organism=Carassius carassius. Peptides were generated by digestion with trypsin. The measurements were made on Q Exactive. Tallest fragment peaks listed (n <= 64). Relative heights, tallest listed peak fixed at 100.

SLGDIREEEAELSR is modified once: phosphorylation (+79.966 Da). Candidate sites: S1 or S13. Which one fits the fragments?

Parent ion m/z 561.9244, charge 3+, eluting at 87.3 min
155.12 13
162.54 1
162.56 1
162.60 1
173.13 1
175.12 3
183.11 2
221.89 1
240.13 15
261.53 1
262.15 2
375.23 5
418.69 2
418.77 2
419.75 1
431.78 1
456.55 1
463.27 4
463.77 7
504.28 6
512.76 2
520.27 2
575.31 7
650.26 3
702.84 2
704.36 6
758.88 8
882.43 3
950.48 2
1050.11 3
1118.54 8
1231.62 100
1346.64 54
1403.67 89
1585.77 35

y10 at 1231.62, y11 at 1346.64 and y12 at 1403.67 will fit S1 but will not fit S13. S1 is the modified position, so the peptide reads S[Phospho]LGDIREEEAELSR.

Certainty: secure
Assignments: 175.12 (y1), 183.11 (b2-H3PO4), 240.13 (b3-H3PO4), 262.15 (y2), 375.23 (y3), 504.28 (y4), 575.31 (y5), 704.36 (y6), 758.88 (y13(2+)), 882.43 (b8-H3PO4), 1118.54 (y9), 1231.62 (y10), 1346.64 (y11), 1403.67 (y12)